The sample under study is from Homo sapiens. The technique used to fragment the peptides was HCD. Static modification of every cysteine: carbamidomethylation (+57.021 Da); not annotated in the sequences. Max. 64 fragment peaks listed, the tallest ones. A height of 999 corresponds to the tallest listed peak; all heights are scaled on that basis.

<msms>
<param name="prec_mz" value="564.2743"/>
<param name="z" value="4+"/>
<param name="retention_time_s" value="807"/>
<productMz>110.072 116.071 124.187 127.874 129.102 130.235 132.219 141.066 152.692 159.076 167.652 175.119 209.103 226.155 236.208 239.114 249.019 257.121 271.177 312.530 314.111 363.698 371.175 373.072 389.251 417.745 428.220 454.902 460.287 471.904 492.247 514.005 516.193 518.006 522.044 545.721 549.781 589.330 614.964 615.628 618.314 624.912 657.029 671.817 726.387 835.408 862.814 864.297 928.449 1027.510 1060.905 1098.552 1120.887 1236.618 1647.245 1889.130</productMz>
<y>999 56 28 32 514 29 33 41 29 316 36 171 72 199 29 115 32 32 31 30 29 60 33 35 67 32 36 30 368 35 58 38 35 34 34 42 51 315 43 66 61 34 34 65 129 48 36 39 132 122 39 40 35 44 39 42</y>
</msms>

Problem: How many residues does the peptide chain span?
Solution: 20 amino acid residues.

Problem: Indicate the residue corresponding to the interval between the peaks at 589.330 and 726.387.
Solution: The step is 137.057; histidine (H) has residue mass 137.059 and matches it.

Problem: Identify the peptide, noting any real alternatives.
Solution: DAPKTHMTHHAVSDHEATLR (99%)

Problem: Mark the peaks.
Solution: 175.119 y1 +R, 389.251 y3 +TL, 460.287 y4 +A, 589.330 y5 +E, 726.387 y6 +H, 363.698 y6^2, 928.449 y8 +SD, 1027.510 y9 +V, 1098.552 y10 +A, 549.781 y10^2, 618.314 y11^2 +H, 614.964 y16^3, 271.177 y2-NH3, 159.076 a2, 209.103 internal-HA, 226.155 internal-PK, 239.114 internal-TH, 110.072 imm. H